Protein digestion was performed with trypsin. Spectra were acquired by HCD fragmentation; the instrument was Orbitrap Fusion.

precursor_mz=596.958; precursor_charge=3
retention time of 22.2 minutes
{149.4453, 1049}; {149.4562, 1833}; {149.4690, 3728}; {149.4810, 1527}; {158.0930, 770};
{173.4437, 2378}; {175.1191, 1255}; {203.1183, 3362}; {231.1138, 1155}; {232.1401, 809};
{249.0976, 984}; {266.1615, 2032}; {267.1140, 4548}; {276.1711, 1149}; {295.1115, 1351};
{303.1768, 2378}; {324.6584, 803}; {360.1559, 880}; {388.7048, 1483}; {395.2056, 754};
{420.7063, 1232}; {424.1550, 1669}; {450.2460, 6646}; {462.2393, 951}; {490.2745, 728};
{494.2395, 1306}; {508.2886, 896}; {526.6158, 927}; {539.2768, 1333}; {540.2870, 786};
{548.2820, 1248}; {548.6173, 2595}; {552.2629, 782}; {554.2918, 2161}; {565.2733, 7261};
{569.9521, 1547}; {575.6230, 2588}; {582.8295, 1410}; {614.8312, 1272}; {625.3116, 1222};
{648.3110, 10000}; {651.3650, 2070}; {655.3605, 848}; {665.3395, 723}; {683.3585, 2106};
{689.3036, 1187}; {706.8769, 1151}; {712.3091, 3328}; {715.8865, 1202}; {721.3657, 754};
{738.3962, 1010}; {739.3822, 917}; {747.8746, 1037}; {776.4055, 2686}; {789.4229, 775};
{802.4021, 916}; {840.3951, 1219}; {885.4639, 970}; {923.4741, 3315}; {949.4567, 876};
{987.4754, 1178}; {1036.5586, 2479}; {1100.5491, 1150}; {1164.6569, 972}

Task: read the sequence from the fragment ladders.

The precursor sits at m/z 596.958 with charge 3+, so the neutral mass is 1787.852 Da.

y ladder, starting at 19.018 for water plus a proton, read from the C-terminus:
y1 175.1191: +156.1013 = R
y2 232.1401: +57.0210 = G
y3 303.1768: +71.0367 = A
y4 450.2460: +147.0692 = F
y5 565.2733: +115.0273 = D
y6 712.3091: +147.0358 = M(+15.99)
y7 840.3951: +128.0860 = K
y8 987.4754: +147.0803 = F
y9 1100.5491: +113.0737 = L/I
Difference between MH+ and the last y ion: 688.31 = an unread stretch

From the N-terminus, the b series, with one proton (1.007) as its origin:
b2 295.1115: +294.1042 = a gap that may be F + M(+15.99), or M + Y (this step gives no order)
b3 424.1550: +129.0435 = E
b5 689.3036: +265.1486 = a gap that may be H + K (this step gives no order)
b6 802.4021: +113.0985 = L/I
b7 949.4567: +147.0546 = F

Together the steps give <294.1042>E<265.1486>LFKM[Oxidation]DFAGR, with each open stretch written as its mass. I and L are not distinguished.

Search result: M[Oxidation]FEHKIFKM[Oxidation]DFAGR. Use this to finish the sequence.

294.1042: M[Oxidation]F, 294.104 by calculation
265.1486: HK, 265.154 by calculation
Peptide mass: 1787.849 Da (calculated).

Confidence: 99%
What each peak is: 158.09: y1-NH3; 175.12: y1; 231.11: b2-CH4SO; 232.14: y2; 267.11: a2; 295.11: b2; 303.18: y3; 360.16: b3-CH4SO; 388.70: y7-CH4SO(2+); 395.21: EHK internal; 420.71: y7(2+); 424.16: b3; 450.25: y4; 462.24: y8-CH4SO(2+); 494.24: y8(2+); 508.29: EHKI internal; 539.28: b8(2+); 565.27: y5; 575.62: parent-CH4SO(3+); 582.83: y10-CH4SO(2+); 614.83: y10(2+); 625.31: b5-CH4SO; 648.31: y6-CH4SO; 683.36: y11(2+); 689.30: b5; 712.31: y6; 738.40: b6-CH4SO; 747.87: y12(2+); 776.41: y7-CH4SO; 802.40: b6; 840.40: y7; 885.46: b7-CH4SO; 923.47: y8-CH4SO; 949.46: b7; 987.48: y8; 1036.56: y9-CH4SO; 1100.55: y9; 1164.66: y10-CH4SO